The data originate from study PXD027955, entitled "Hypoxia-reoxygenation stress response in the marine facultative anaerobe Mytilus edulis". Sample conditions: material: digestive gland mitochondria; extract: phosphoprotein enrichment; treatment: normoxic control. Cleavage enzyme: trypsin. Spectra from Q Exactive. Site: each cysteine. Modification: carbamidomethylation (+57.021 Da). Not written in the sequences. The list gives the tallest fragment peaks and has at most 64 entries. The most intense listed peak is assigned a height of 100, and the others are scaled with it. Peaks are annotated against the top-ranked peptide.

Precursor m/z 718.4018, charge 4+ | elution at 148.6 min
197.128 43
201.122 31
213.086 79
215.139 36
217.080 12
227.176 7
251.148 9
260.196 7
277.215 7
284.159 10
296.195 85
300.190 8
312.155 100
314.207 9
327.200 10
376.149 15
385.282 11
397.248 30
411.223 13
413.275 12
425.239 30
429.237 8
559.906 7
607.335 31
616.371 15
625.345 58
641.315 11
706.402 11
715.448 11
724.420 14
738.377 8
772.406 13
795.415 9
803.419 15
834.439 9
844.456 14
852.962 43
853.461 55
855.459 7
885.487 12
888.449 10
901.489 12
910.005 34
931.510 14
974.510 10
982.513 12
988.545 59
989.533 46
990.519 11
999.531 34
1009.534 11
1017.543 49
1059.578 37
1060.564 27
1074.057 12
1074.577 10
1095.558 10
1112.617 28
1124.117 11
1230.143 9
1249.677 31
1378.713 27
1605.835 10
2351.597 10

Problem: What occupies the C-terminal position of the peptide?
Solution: K, lysine.

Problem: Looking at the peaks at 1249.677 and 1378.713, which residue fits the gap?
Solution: A residue mass of 129.043, that of glutamate (E), matches the observed gap of 129.036.

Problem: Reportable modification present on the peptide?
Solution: None.

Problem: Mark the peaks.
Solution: 312.155: internal VPD, 296.195: b3-H2O, 213.086: internal PD, 625.345: b6, 853.461: y14^2 M+1, 1017.543: y17^2, 852.962: y14^2, 197.128: b2-H2O, 215.139: b2, 999.531: y8, 201.122: internal TV, 1249.677: y10, 607.335: b6-H2O, 397.248: y3, 425.239: internal PDVI, 1112.617: y9, 1378.713: y11, 803.419: y13^2, 844.456: y14-NH3^2, 724.420: b7, 772.406: y6, 411.223: internal VVPD, 885.487: y7, 217.080: internal SE, 413.275: b4, 982.513: y8-NH3, 706.402: b7-H2O, 641.315: internal PDVISE, 327.200: internal LVN, 1605.835: y13, 314.207: b3, 251.148: internal HL, 300.190: internal TVV, 260.196: y2

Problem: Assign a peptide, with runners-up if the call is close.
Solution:
1) ITVVPDVISELVNLEHLNLFNNHIK 0.99

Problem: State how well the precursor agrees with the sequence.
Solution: Expected m/z 718.3998; deviation +2.8 ppm.

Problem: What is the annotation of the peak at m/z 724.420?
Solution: The identity of the m/z 724.420 peak is b7: the first 7 residues (ITVVPDV), charge 1+.

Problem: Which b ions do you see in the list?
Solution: b2, b3, b4, b6 and b7.